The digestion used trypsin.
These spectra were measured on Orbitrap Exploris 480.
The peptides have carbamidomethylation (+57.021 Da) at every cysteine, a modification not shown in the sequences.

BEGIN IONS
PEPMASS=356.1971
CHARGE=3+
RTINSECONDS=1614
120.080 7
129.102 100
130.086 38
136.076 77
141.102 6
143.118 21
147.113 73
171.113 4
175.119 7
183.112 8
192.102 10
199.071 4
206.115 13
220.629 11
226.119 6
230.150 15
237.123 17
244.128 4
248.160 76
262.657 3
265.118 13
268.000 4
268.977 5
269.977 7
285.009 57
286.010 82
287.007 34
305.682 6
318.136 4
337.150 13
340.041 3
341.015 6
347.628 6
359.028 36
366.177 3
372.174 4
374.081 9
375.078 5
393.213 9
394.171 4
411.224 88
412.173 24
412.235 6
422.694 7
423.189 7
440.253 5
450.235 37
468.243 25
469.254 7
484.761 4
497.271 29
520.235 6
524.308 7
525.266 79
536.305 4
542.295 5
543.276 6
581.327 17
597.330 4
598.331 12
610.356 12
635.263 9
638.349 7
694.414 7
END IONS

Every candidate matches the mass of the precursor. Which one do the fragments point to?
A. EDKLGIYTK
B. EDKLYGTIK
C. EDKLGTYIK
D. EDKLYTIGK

Answer: A, EDKLGIYTK. The number of matched b and y ions is 9 for A, 3 for B, 6 for C and 3 for D.

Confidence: very high
Explained peaks: 147.113 -> y1, 248.160 -> y2, 411.224 -> y3, 206.115 -> y3 2+, 524.308 -> y4, 262.657 -> y4 2+, 581.327 -> y5, 694.414 -> y6, 543.276 -> b5, 129.102 -> y1-H2O, 130.086 -> y1-NH3, 230.150 -> y2-H2O, 393.213 -> y3-H2O, 468.243 -> b4-H2O, 525.266 -> b5-H2O, 638.349 -> b6-H2O, 143.118 -> int LG-CO, 171.113 -> int LG, 237.123 -> int YT-CO, 244.128 -> int DK, 265.118 -> int YT, 136.076 -> Imm-Y